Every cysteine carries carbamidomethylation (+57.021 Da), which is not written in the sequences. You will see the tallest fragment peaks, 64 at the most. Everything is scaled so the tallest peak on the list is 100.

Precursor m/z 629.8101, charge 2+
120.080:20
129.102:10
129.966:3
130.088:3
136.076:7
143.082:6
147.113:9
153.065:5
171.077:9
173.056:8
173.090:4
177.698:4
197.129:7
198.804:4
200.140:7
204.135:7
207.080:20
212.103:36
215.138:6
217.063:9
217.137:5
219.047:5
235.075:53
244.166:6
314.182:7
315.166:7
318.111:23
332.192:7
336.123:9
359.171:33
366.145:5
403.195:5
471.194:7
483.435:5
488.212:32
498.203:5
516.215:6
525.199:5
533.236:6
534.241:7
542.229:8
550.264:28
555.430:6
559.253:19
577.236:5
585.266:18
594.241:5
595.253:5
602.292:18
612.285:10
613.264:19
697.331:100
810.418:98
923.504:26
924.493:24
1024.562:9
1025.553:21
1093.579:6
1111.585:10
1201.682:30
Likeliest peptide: M(ox)STLLFW(diox)QGK (0.90)
Error: -0.6 ppm | Bonds covered: 9 of 9 | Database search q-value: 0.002
What each peak is: {"y5": 697.33, "y6": 810.42, "b2": 235.08, "y4": 550.26, "y7": 923.50, "b3-18": 318.11, "a2": 207.08, "imm. F": 120.08, "y1-18": 129.10, "y9": 1111.59, "b2-18": 217.06, "b2-64": 171.08, "y1": 147.11, "y8": 1024.56, "b3": 336.12, "y3": 332.19, "int. TL-18": 197.13, "y3-18": 314.18, "y3-17": 315.17, "y2": 204.14, "y9-18": 1093.58, "int. TL": 215.14, "y4-17": 533.24, "int. FW(diox)": 366.15, "y1-17": 130.09}

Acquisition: Species listed for the study: Spodoptera frugiperda and Trichoplusia ni. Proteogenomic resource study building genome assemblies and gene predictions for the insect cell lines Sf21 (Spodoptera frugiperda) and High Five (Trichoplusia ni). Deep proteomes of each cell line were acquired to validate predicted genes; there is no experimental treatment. Experimental condition: strain: High Five; material: cells; extract: tryptic peptides, high pH reversed-phase prefractionated; method: MaxQuant Andromeda peak list, HCD FTMS. Digestion protease: trypsin. Fragment peaks have been charge-reduced to 1+ wherever their charge could be determined.